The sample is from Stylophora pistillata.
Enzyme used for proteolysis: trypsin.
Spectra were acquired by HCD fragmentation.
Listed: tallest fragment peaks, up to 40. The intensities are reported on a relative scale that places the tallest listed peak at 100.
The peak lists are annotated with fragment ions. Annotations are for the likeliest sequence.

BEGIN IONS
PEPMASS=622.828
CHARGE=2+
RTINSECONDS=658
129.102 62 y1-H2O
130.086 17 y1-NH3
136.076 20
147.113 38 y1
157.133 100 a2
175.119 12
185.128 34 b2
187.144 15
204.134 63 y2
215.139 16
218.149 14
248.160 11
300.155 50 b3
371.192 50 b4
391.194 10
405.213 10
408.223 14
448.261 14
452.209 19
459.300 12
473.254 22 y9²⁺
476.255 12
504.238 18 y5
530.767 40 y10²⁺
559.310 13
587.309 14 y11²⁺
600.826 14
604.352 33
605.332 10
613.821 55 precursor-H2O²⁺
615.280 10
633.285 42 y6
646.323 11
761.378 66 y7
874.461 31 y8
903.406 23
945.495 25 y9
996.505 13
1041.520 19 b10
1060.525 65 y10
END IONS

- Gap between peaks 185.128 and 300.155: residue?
  Peak-to-peak difference 115.027; matches aspartate (D), residue mass 115.027.

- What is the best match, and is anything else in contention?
  AIDALKEANDGK (0.99)

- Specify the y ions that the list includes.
  y1, y2, y5, y6, y7, y8, y9, y10 and y11.

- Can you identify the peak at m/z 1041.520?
  The signal at m/z 1041.520 corresponds to b10, namely the first 10 residues (AIDALKEAND), charge 1+.

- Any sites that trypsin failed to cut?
  1 in total, after K6.

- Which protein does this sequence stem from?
  Lupus La protein (SSB, A0A2B4R776), residues 558 to 569.